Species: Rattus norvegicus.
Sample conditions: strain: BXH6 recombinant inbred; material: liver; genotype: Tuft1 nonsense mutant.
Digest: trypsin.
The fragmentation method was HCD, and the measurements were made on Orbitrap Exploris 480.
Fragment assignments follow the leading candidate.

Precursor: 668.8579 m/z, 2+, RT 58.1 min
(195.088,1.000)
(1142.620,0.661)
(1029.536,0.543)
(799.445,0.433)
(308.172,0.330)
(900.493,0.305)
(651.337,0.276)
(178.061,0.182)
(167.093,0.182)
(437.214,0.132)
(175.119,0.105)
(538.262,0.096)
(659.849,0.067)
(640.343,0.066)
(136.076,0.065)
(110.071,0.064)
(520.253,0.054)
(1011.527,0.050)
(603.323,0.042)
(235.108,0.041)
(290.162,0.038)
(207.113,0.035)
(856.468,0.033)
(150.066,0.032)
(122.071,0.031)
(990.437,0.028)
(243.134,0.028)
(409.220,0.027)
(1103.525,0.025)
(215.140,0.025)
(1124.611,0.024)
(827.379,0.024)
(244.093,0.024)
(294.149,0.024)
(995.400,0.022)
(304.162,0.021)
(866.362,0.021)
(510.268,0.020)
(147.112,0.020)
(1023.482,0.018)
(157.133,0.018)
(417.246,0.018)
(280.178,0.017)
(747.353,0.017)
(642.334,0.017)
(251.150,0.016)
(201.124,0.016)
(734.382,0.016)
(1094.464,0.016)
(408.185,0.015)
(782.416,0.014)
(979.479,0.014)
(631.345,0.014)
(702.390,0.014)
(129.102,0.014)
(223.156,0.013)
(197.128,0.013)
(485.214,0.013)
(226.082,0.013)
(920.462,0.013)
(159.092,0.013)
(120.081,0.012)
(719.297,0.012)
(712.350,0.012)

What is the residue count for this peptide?
Peptide length = 11 residues.

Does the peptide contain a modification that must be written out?
No, nothing to report.

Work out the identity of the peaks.
175.119 y1 +R, 304.162 y2 +E, 417.246 y3 +I, 603.323 y4 +W, 702.390 y5 +V, 799.445 y6 +P, 900.493 y7 +T, 1029.536 y8 +E, 1142.620 y9 +L, 640.343 y10(2+) +H, 195.088 b2 +GH, 308.172 b3 +L, 437.214 b4 +E, 538.262 b5 +T, 734.382 b7 +PV, 920.462 b8 +W, 782.416 y6-NH3, 1011.527 y8-H2O, 1124.611 y9-H2O, 290.162 b3-H2O, 520.253 b5-H2O, 167.093 a2, 280.178 a3, 409.220 a4, 510.268 a5, 659.849 precursor-H2O(2+), 197.128 int. PV, 215.140 int. LE-CO, 223.156 int. HL-CO, 243.134 int. LE, 251.150 int. HL, 110.071 H immonium, 159.092 W immonium

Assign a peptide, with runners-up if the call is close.
* GHLETPVWIER, probability 0.99

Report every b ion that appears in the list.
b2, b3, b4, b5, b7 and b8.

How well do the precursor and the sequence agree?
The calculated m/z comes out at 668.8540, for an error of +5.8 ppm.